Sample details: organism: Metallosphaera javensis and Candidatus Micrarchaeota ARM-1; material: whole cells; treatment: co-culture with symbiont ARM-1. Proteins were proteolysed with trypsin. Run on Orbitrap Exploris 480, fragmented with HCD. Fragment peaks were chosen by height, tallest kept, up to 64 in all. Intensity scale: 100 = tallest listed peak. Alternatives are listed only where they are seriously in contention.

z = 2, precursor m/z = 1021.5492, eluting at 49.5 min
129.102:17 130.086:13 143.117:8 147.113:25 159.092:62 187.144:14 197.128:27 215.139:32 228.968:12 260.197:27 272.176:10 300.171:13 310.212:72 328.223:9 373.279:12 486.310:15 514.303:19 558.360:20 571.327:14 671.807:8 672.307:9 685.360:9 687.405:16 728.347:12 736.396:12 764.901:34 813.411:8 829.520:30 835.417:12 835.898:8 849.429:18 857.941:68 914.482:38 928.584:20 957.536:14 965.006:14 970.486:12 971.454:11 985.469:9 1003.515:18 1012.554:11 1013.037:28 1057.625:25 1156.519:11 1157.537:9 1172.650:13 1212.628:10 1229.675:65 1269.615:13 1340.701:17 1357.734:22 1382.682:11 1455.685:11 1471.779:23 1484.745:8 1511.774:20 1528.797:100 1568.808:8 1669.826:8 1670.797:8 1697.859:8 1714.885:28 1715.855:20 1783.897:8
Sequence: LTLWGNQGDEVK(+14.02)EGQIIK
Certainty: fairly high
Explained intensity: 82% | Bonds covered: 16 of 17 | Measured neutral mass: 2041.084 Da | Order not fixed by the main ion series: G14-Q15
Fragment ions: y14 at 1528.797 | b3-H2O at 310.212 | y15^2 at 857.941 | y11 at 1229.675 | imm W at 159.092 | y16^2 at 914.482 | y14^2 at 764.901 | b2 at 215.139 | y7 at 829.520 | parent-NH3^2 at 1013.037 | y15 at 1714.885 | y2 at 260.197 | b2-H2O at 197.128 | y1 at 147.113 | y9 at 1057.625 | y13 at 1471.779 | y12 at 1357.734 | y14-NH3 at 1511.774 | y8 at 928.584 | y5 at 558.360 | b4 at 514.303 | y15-NH3^2 at 849.429 | y12-NH3 at 1340.701 | y1-H2O at 129.102 | y6 at 687.405 | a4 at 486.310 | y17^2 at 965.006 | a2 at 187.144 | b5 at 571.327 | LW internal at 300.171 | y1-NH3 at 130.086 | y10 at 1172.650 | y13^2 at 736.396 | b15^2 at 835.417 | y3 at 373.279 | parent-H2O^2 at 1012.554 | LW-CO internal at 272.176 | b6 at 685.360 | b3 at 328.223 | b9 at 985.469 | y15-NH3 at 1697.859 | b15 at 1669.826 | b13 at 1484.745